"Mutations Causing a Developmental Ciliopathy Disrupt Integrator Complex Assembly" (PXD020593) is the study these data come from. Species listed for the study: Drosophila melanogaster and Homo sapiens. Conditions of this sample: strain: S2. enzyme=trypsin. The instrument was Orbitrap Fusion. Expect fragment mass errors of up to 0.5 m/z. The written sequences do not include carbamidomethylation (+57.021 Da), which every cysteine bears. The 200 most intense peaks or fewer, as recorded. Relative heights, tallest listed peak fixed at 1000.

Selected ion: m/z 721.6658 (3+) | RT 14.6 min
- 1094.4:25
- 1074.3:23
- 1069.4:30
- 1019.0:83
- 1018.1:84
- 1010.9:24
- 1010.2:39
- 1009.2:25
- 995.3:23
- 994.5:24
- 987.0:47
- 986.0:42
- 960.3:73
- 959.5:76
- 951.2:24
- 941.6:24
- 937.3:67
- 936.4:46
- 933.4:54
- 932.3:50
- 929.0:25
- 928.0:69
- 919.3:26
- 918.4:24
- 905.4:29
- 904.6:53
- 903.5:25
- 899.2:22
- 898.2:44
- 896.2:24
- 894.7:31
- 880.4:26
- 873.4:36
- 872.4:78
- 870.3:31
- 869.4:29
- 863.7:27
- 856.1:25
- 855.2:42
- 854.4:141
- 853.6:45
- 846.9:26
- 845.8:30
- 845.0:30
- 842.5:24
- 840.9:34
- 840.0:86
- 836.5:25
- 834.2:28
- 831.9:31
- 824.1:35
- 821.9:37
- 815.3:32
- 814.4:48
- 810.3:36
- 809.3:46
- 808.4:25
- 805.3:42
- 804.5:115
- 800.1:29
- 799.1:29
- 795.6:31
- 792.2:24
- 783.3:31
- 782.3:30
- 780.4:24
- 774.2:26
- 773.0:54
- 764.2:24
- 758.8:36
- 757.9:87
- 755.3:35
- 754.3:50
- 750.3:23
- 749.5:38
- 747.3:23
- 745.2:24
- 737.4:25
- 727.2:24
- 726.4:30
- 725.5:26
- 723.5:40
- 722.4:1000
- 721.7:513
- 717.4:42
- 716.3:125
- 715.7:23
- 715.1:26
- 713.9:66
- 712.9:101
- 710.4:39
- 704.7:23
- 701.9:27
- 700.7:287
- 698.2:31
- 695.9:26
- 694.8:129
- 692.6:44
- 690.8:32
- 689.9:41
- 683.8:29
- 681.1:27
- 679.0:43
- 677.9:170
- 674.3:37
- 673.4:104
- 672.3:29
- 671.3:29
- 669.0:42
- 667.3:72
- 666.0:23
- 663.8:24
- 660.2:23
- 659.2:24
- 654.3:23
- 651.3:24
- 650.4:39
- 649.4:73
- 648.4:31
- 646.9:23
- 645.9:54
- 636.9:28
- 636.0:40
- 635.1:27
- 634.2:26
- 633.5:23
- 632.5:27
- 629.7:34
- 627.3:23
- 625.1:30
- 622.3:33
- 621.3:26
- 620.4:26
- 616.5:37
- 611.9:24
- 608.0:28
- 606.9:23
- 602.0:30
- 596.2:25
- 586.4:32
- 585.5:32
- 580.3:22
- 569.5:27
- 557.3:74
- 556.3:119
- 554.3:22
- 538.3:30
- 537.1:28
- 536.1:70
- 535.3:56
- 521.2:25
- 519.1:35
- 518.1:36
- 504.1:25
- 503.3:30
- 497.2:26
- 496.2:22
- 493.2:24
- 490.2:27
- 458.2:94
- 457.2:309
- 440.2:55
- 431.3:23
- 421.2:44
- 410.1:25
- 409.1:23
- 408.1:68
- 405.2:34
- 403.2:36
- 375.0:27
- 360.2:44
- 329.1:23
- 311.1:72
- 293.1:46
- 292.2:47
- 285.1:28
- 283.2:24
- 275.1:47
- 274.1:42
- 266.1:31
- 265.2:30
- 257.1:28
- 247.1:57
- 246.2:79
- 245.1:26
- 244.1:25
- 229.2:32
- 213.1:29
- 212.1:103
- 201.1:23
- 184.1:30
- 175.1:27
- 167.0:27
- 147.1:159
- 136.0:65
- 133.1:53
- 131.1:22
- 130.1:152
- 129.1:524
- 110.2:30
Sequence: KYEDICPSTHNM[+15.9949]DVPNVK
Confidence in the match: 99%
Modified residues: oxidation on M12
Mass error: -0.8 ppm
Explained intensity: 26%
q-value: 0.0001
Observed mass: 2161.976 Da
Peak identities:
129.1 → y1-H2O
136.0 → Imm-Y
147.1 → y1
246.2 → y2
275.1 → b2-NH3
292.2 → b2
360.2 → y3
421.2 → b3
440.2 → y4-NH3
457.2 → y4
458.2 → y4 isotope
535.3 → y9^2
536.1 → b4
537.1 → b4 isotope
556.3 → y5
649.4 → b5
650.4 → b5 isotope
671.3 → y6
673.4 → b11^2
677.9 → y12^2
757.9 → y13^2
804.5 → b13^2
809.3 → b6
814.4 → y14^2
872.4 → y15^2
932.3 → y8
936.4 → y16^2
959.5 → b16^2
1018.1 → y17^2